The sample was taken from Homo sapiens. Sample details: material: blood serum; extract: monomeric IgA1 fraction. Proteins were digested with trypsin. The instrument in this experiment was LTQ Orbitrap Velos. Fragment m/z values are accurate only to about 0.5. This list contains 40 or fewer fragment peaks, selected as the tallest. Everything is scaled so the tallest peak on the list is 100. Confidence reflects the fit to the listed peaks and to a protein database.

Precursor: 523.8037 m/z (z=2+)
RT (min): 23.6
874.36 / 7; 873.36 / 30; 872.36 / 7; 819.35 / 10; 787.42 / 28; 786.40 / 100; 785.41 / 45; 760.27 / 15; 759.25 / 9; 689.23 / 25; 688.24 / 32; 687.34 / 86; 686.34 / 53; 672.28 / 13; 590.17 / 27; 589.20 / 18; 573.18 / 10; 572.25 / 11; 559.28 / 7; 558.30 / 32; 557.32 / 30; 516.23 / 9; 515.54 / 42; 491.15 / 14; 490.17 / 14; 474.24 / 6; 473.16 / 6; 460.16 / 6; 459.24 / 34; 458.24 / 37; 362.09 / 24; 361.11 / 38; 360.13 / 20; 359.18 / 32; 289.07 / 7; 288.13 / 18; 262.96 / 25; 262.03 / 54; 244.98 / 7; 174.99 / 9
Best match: FLGQLEAIR
How sure: more likely than not, 80%
Other contenders: SVRDTILSR, less likely, 10%
More than one sequence is compatible with the scan.
Neutral mass: 1045.593 Da
Annotation for the first candidate: 174.99 [y1], 244.98 [y4++], 288.13 [y2], 359.18 [y3], 759.25 [b7], 786.40 [y7], 787.42 [y7 iso1], 872.36 [b8]